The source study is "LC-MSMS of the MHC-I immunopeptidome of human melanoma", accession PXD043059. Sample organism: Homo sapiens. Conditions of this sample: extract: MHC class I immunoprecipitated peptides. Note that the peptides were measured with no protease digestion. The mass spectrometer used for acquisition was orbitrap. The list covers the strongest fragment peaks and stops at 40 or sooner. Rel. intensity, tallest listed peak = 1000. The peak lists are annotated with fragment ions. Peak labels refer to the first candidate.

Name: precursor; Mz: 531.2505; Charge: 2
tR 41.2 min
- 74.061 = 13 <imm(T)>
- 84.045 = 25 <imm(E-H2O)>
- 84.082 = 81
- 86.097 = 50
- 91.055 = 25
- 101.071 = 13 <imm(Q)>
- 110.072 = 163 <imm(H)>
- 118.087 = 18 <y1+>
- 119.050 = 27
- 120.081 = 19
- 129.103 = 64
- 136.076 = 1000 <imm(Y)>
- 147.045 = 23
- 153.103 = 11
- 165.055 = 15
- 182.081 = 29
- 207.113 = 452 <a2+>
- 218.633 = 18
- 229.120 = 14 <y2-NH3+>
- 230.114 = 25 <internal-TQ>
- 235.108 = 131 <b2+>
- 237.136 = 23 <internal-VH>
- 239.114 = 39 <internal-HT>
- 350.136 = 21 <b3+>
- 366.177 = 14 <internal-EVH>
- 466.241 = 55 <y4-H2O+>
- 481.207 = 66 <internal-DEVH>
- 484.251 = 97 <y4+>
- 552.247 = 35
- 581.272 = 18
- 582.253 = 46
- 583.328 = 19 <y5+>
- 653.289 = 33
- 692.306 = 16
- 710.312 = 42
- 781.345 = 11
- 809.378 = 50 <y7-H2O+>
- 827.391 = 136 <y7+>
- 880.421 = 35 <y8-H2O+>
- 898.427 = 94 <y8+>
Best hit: YADEVHTQV - almost certain, 99%
PTMs: none
Chemical formula: C46H68N12O17
Matched intensity: 82%
Cleavages seen: 6 of 8
Protein match: Serpin B8 (SERPINB8, P50452)
Position in protein: 207-215
Neutral mass: 1060.486 Da
Order not fixed by the main ion series: H6-Q8